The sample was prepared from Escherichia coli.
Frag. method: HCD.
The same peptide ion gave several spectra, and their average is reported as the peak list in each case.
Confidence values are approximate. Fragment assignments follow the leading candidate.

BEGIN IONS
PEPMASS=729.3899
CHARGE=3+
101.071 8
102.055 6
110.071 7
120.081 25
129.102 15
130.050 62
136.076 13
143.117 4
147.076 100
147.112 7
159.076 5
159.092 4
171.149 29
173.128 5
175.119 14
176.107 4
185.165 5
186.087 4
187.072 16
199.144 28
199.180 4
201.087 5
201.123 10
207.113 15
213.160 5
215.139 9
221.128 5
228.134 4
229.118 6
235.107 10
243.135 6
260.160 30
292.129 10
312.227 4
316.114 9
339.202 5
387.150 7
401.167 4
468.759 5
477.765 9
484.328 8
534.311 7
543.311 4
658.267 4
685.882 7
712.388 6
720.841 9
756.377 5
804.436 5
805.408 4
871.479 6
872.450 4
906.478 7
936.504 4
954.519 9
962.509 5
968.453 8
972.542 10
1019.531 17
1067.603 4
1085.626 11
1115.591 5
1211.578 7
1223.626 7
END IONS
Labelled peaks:
  147.076 y1
  130.050 y1-NH3
  260.160 y2
  171.149 a2
  199.144 b2
  187.072 internal GE
  1085.626 b10
  972.542 b9
  201.123 internal ID-CO
  215.139 internal TI
  477.765 b9-H2O(2+)
  316.114 internal GEE
  954.519 b9-H2O
  101.071 Q immonium
  534.311 b10-H2O(2+)
  685.882 b13(2+)
  387.150 internal GEEA
  102.055 E immonium
  243.135 y2-NH3
  871.479 b8
  229.118 internal ID
  185.165 internal VI-CO
  159.076 internal GE-CO
  213.160 internal VI
  201.087 internal EA
  1067.603 b10-H2O
  312.227 b3
  228.134 internal IN
  872.450 y17-NH3(2+)
  401.167 internal EEAA
  543.311 b10(2+)
Putative IDs: {"VVINKDTTTIIDGVGEEAAIQ": "90%"}
Formula: C94H160N24O35
Monoisotopic mass: 2185.1478 Da
Matched intensity: 62%
Cleavages seen: 8 of 20
Protein: Chaperonin GroEL (groEL, P0A6F5)
Position in protein: 323-343
Residues the ladder does not order: N4-T8, I11-G13, V14-A19